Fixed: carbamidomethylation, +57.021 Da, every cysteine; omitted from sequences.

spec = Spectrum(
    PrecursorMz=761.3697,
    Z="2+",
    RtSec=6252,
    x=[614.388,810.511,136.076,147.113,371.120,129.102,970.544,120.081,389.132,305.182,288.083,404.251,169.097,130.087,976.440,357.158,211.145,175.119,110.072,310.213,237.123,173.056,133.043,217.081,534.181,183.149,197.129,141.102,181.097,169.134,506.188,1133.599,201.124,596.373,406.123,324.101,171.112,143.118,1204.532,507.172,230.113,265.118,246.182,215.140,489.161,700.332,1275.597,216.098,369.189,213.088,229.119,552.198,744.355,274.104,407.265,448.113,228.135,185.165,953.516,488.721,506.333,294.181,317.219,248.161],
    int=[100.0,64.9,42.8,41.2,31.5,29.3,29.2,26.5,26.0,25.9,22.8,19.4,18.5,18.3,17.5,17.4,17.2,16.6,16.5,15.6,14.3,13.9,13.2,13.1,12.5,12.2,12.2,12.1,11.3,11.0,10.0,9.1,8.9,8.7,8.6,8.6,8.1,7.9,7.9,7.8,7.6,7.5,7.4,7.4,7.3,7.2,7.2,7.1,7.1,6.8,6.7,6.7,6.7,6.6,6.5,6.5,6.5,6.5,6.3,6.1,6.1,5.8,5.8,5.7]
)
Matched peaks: {"y1-H2O": 129.102, "y1-NH3": 130.087, "C(cam) immonium": 133.043, "Y immonium": 136.076, "y1": 147.113, "int(PV-CO)": 169.134, "b2": 173.056, "int(PL-CO)": 183.149, "int(PV)": 197.129, "int(PL)": 211.145, "int(DT)": 217.081, "int(TY-CO)": 237.123, "y2": 248.161, "int(TY)": 265.118, "int(GDT)": 274.104, "b3": 288.083, "int(PVP)": 294.181, "y3": 305.182, "int(VPL)": 310.213, "int(YC)": 324.101, "int(CPV)": 357.158, "b4-H2O": 371.120, "b4": 389.132, "y4": 404.251, "int(PVPL)": 407.265, "int(PVPLV)": 506.333, "b5-H2O": 534.181, "b5": 552.198, "y6-H2O": 596.373, "y6": 614.388, "y8": 810.511, "y9-NH3": 953.516, "y9": 970.544, "y10": 1133.599}
Leading candidate: DGDTYCPVPLVGTK (0.99)
PTMs: only the fixed ones
Formula: C66H104N16O23S
Theoretical neutral mass: 1520.7181 Da
Precursor mass error: +4.4 ppm
Matched intensity: 70%
Cleavages seen: 10 of 13
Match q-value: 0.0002
From protein: Protein SUP-1 (sup-1, Q9XWU2)
Location: 35-48
Protein's organism: Caenorhabditis elegans
Order taken from the database: D1-G2, P7-V8, P9-L10

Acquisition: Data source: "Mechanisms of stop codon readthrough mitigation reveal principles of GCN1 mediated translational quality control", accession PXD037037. Species listed for the study: Caenorhabditis elegans and Homo sapiens. The digestion used trypsin. Acquisition details: instrument Q Exactive HF, fragmentation HCD.